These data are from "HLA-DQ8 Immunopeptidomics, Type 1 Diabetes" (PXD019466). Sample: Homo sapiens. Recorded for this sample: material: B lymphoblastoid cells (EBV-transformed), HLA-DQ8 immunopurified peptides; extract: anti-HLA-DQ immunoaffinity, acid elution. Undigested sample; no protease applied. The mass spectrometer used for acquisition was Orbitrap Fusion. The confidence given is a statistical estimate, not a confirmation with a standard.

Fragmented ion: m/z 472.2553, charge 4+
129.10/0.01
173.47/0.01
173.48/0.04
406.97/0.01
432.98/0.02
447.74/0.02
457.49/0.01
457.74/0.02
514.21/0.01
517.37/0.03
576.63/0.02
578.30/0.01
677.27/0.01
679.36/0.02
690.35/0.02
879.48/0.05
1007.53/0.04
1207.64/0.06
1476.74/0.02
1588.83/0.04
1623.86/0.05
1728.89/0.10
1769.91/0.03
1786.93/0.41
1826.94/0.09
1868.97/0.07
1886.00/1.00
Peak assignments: {"1007.53": "y8", "1207.64": "y10 +SL", "690.35": "y12^2+ +GD", "1476.74": "y13 +P", "679.36": "b6", "879.48": "b8 +SL", "1588.83": "b14-NH3", "1886.00": "parent"}
Top candidate: RPRPGDSLPSRETRYV
P(correct): 0.90
Modified residues: none; Error: +0.1 ppm; Explained intensity: 56%; Backbone bonds with an ion: 4 of 15; Protein: Disintegrin and metalloproteinase domain-containing protein 8 (ADAM8, P78325); Position in protein: 187-202; Taxon: Homo sapiens; Precursor neutral mass: 1884.992 Da; Residues whose order the peaks leave open: R1-R3, G5-D6, S7-L8, P9-V16